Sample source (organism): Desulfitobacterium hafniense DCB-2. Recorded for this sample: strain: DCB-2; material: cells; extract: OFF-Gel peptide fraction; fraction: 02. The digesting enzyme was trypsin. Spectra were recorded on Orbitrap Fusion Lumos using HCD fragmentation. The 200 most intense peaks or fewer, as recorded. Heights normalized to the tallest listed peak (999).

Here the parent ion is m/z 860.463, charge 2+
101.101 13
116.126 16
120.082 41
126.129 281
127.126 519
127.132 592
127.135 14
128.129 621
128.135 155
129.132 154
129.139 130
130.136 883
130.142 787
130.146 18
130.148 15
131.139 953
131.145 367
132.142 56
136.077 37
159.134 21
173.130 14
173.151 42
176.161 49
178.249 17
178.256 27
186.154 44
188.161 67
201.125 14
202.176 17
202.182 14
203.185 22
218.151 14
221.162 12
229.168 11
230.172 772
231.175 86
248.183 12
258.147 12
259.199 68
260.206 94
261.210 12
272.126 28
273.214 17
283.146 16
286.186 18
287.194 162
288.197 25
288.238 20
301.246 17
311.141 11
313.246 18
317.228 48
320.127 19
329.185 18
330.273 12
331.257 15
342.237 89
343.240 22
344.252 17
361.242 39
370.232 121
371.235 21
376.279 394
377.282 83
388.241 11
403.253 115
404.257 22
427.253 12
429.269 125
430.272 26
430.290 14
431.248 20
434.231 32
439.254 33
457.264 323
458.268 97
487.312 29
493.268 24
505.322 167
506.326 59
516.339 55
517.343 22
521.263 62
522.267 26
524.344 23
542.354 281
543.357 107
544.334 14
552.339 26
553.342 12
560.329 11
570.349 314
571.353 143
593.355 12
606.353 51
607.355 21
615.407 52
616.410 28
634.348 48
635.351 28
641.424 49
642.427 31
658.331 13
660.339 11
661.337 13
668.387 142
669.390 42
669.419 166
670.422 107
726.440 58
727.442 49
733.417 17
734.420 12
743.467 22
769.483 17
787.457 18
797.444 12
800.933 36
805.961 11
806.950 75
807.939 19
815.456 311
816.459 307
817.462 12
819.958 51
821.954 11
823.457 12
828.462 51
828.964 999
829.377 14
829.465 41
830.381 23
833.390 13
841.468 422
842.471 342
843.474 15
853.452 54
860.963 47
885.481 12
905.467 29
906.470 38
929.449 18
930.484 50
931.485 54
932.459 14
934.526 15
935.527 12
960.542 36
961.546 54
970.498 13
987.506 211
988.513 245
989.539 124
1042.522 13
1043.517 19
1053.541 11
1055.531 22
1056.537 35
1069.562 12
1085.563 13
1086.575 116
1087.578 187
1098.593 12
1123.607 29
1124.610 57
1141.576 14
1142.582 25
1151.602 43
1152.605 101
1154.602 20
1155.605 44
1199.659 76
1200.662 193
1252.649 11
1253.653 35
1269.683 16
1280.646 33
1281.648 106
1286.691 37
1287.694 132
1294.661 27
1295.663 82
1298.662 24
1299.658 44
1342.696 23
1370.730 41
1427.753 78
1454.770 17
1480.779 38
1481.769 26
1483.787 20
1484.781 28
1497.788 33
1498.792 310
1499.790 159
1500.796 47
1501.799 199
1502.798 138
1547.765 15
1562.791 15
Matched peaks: immonium F at 120.082, reporter at 126.129, reporter at 127.126, reporter at 127.132, reporter at 127.135, reporter at 128.129, reporter at 128.135, reporter at 129.132, reporter at 129.139, reporter at 130.136, reporter at 130.142, reporter at 130.146, reporter at 130.148, reporter at 131.139, reporter at 131.145, reporter isotope at 132.142, immonium Y at 136.077, tag ion at 230.172, tag ion isotope at 231.175, a(1)+ at 259.199, int VGD at 272.126, b(1)+ at 287.194, b(1)+ isotope at 288.197, int GDF at 320.127, b(2)-CH4SO+ at 370.232, b(2)-CH4SO+ isotope at 371.235, y(1)+ at 376.279, y(1)+ isotope at 377.282, b(2)+ at 434.231, b(3)-CH4SO+ at 457.264, b(3)-CH4SO+ isotope at 458.268, y(2)-H2O+ at 487.312, a(3)+ at 493.268, y(2)+ at 505.322, y(2)+ isotope at 506.326, b(3)+ at 521.263, b(3)+ isotope at 522.267, b(4)-CH4SO+ at 570.349, b(4)-CH4SO+ isotope at 571.353, a(4)+ at 606.353, a(4)+ isotope at 607.355, b(4)+ at 634.348, b(4)+ isotope at 635.351, y(3)+ at 668.387, y(3)+ isotope at 669.390, b(5)-CH4SO+ at 669.419, b(5)-CH4SO+ isotope at 670.422, b(6)-CH4SO+ at 726.440, b(6)-CH4SO+ isotope at 727.442, b(5)+ at 733.417, b(5)+ isotope at 734.420, y(4)-H2O+ at 797.444, y(4)+ at 815.456, y(4)+ isotope at 816.459, y(4)+ 2nd isotope at 817.462, precursor-CH4SO++ at 828.462, b(7)-CH4SO+ at 841.468, b(7)-CH4SO+ isotope at 842.471, b(7)-CH4SO+ 2nd isotope at 843.474, b(7)+ at 905.467, y(5)+ at 930.484, y(5)+ isotope at 931.485, y(6)+ at 987.506, y(6)+ isotope at 988.513, y(7)+ at 1086.575, b(9)-CH4SO+ at 1151.602, y(8)+ at 1199.659, b(10)-CH4SO+ at 1280.646, y(9)+ at 1286.691
Candidate: [TMT6plex]-GM[Oxidation]SIVGDFYEK[TMT6plex]
Certainty: near certain, 99%
PTMs: a TMT 6/10/11-plex tag on the N-terminus, oxidation on M2 and a TMT 6/10/11-plex tag on K11 | Share of listed intensity explained: 65% | Bond coverage: 10 of 10 | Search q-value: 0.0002 | Species: Desulfitobacterium hafniense | Neutral mass: 1718.911 Da